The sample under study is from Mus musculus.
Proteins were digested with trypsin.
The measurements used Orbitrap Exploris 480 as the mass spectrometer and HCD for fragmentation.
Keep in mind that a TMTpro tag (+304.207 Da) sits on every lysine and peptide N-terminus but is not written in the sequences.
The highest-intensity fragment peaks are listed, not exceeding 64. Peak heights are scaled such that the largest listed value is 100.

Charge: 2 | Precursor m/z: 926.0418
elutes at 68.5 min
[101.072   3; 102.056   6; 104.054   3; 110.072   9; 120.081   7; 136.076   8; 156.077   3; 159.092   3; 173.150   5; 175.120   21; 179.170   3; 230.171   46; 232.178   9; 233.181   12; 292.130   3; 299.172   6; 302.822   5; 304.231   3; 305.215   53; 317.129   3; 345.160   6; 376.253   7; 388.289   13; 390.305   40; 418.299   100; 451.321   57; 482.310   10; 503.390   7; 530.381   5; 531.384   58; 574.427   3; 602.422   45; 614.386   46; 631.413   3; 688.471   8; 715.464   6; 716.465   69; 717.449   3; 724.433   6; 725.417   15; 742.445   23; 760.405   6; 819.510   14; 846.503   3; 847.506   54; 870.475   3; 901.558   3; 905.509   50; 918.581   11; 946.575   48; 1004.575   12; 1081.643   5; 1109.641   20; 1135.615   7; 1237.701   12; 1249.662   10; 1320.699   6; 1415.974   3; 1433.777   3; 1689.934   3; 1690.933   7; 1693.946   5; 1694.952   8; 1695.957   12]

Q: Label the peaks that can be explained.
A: imm. Q = 101.072, imm. M = 104.054, imm. Y = 136.076, YQ internal = 292.130, LAN internal = 299.172, whole tag = 305.215, ANM internal = 317.129, NMV internal = 345.160, a1 = 390.305, b1 = 418.299, y1 = 451.321, a2 = 503.390, b2 = 531.384, a3 = 574.427, b3 = 602.422, y2 = 614.386, a4 = 688.471, b4 = 716.465, y3-H2O = 724.433, y3-NH3 = 725.417, y3 = 742.445, a5 = 819.510, b5 = 847.506, y4 = 905.509, a6 = 918.581, b6 = 946.575, y5 = 1004.575, a7 = 1081.643, b7 = 1109.641, y6 = 1135.615, b8 = 1237.701, y7 = 1249.662, y8 = 1320.699, y9 = 1433.777

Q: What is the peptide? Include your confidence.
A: LLANMVYQYK, 0.99

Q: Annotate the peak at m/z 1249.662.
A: Peak m/z 1249.662 -> y7: the last 7 residues (NMVYQYK), charge 1+.

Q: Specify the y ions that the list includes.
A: y1, y2, y3, y4, y5, y6, y7, y8 and y9.